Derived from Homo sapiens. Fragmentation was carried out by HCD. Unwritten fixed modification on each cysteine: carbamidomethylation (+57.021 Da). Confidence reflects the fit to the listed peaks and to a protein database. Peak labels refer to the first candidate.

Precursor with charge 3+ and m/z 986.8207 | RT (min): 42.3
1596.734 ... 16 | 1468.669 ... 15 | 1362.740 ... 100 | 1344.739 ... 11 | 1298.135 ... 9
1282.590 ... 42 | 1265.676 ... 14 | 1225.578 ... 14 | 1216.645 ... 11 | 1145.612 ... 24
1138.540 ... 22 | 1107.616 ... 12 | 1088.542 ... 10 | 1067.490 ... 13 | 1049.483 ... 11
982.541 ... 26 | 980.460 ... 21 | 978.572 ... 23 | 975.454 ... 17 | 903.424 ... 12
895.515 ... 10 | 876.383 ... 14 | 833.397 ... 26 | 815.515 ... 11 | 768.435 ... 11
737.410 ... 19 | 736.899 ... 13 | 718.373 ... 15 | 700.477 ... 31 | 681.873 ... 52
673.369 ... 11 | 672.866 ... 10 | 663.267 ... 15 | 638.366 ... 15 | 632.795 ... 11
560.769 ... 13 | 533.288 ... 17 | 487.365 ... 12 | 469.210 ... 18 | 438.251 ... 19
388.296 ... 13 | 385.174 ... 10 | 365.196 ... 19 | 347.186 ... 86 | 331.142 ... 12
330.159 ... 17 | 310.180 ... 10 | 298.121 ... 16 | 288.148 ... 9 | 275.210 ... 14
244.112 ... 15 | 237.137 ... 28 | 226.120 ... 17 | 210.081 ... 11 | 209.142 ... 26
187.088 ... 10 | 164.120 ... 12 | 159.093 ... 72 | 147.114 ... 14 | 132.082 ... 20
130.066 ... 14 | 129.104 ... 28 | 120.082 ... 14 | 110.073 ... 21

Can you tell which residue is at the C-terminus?
It is lysine (K).

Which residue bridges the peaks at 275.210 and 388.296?
They sit 113.086 apart, and that matches leucine or isoleucine (L/I) (residue mass 113.084).

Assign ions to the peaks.
147.114 y(1)+ | 275.210 y(2)+ | 388.296 y(3)+ | 487.365 y(4)+ | 700.477 y(6)+ | 978.572 y(8)+ | 1107.616 y(9)+ | 1265.676 y(11)+ | 1362.740 y(12)+ | 681.873 y(12)++ | 237.137 b(2)+ | 365.196 b(3)+ | 533.288 b(5)+ | 718.373 b(7)+ | 833.397 b(8)+ | 980.460 b(9)+ | 1067.490 b(10)+ | 1138.540 b(11)+ | 1225.578 b(12)+ | 1282.590 b(13)+ | 1468.669 b(14)+ | 1596.734 b(15)+ | 129.104 y(1)-H2O+ | 1344.739 y(12)-H2O+ | 672.866 y(12)-H2O++ | 736.899 y(13)-H2O++ | 347.186 b(3)-H2O+ | 1049.483 b(10)-H2O+ | 560.769 b(11)-H2O++ | 632.795 b(13)-H2O++ | 209.142 a(2)+ | 226.120 QP internal | 244.112 GW internal | 331.142 SGW internal | 385.174 PGTE internal | 469.210 PAGQD internal | 663.267 PGTEYD internal | 110.073 imm(H) | 120.082 imm(F) | 159.093 imm(W) | 673.369 y(12)-H2O++ 13C

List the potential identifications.
HVQPAGQDFSASGWQPGTEYDNVVLKK
Probability correct: 0.90
Also possible: nothing close

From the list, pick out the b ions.
b2, b3, b5, b7, b8, b9, b10, b11, b12, b13, b14 and b15.

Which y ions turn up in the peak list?
y1, y2, y3, y4, y6, y8, y9, y11 and y12.

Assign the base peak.
The peak at m/z 1362.740 is assigned to y(12)+, which represents the last 12 residues (PGTEYDNVVLKK), charge 1+.